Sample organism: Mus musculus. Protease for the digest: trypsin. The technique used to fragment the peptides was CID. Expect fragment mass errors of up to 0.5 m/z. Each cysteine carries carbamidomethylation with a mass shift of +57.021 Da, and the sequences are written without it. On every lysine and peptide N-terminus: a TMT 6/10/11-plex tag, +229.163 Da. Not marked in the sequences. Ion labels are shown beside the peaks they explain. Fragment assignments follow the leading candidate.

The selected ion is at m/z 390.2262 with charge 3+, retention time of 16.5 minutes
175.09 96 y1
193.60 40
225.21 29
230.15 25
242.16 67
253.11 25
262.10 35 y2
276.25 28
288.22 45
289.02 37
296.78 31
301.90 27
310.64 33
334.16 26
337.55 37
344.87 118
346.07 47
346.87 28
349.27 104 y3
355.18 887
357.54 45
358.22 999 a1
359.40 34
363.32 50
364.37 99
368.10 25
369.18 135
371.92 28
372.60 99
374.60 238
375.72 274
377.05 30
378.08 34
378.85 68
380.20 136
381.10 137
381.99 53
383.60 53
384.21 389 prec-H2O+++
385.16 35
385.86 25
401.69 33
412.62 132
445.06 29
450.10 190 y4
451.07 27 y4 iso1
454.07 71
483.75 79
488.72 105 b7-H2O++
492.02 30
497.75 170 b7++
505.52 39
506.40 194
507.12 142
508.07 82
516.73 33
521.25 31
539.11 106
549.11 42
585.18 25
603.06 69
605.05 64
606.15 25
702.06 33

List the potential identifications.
{"RFSVTSSR": "98%"}

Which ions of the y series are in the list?
y1, y2, y3 and y4.

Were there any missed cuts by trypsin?
1 missed: after R1.